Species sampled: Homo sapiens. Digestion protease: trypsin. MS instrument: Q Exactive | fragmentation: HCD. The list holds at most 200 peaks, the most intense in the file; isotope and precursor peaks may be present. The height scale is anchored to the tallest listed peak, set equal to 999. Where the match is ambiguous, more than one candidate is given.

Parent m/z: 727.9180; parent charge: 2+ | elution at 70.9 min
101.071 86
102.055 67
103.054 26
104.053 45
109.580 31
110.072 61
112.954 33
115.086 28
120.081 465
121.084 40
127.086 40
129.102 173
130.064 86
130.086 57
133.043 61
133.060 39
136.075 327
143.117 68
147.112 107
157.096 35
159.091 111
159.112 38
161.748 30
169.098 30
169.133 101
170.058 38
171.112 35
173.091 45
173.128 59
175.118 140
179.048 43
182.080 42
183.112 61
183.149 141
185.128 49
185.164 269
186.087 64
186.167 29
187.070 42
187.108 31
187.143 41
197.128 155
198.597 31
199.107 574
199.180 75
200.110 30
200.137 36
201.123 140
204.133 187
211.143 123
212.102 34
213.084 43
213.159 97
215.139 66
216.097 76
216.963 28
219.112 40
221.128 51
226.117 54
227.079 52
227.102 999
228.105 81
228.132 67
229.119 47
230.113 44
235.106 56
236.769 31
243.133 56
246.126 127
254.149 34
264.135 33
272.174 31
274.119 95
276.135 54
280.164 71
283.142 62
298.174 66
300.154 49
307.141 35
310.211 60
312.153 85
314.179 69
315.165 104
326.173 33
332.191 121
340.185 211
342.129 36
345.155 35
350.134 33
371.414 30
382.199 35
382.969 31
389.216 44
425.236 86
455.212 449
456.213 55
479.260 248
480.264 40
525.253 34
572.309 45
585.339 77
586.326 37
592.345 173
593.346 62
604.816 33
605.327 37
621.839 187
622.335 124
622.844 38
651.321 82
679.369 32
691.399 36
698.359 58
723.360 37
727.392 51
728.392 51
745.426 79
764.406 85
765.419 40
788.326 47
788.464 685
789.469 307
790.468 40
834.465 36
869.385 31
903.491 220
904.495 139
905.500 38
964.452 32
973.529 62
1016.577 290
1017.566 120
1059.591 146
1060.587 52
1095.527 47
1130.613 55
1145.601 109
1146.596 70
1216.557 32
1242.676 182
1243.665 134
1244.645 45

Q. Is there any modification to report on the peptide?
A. No modifications to list.

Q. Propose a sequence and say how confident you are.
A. VLPEIDPVLFQGK
Probability correct: 99%

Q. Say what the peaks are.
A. 147.112 y1 | 204.133 y2 | 332.191 y3 | 479.260 y4 | 592.345 y5 | 788.464 y7 | 903.491 y8 | 1016.577 y9 | 1242.676 y11 | 621.839 y11++ | 213.159 b2 | 310.211 b3 | 129.102 y1-H2O | 130.086 y1-NH3 | 187.108 y2-NH3 | 314.179 y3-H2O | 315.165 y3-NH3 | 185.164 a2 | 312.153 DPV internal | 326.173 IDP internal | 340.185 LPE internal | 389.216 LFQ internal | 425.236 IDPV internal | 455.212 PEID internal | 585.339 PVLFQ internal | 101.071 imm Q | 102.055 imm E | 120.081 imm F | 121.084 imm F 13C | 186.167 a2 13C | 456.213 PEID internal 13C | 480.264 y4 13C | 593.346 y5 13C | 622.335 y11++ 13C | 789.469 y7 13C | 790.468 y7 13C2 | 904.495 y8 13C | 905.500 y8 13C2

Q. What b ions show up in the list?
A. b2 and b3.